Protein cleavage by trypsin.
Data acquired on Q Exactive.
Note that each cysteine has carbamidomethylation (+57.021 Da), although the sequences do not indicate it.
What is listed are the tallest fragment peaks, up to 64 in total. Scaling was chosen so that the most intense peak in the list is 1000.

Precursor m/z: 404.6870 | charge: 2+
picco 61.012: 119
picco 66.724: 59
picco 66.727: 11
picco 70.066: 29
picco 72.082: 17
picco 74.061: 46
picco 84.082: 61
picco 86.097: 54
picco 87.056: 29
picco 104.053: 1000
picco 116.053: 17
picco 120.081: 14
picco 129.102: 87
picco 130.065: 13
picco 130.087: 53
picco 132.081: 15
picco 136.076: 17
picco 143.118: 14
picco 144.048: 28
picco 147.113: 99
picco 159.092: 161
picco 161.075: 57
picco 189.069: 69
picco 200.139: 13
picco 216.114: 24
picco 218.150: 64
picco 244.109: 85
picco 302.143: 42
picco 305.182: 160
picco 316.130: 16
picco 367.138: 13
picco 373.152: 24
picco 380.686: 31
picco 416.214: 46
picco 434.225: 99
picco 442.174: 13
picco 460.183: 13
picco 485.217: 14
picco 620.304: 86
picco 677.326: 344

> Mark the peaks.
y1: 147.113
y2: 218.150
y3: 305.182
y4: 434.225
y5: 620.304
y6: 677.326
b2: 189.069
y1-18: 129.102
y1-17: 130.087
y2-18: 200.139
y4-18: 416.214
y5-17^2+: 302.143
a2: 161.075
GW-28 internal: 216.114
GW internal: 244.109
WE internal: 316.130
GWE internal: 373.152
GWES internal: 460.183
Imm-K-17: 84.082
Imm-M: 104.053
Imm-W: 159.092

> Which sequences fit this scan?
MGWESAK (confidence 0.99)

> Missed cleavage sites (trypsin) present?
Zero missed sites.

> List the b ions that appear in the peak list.
b2.

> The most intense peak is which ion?
m/z: 104.053 | Ion: Imm-M | Description: the immonium ion of methionine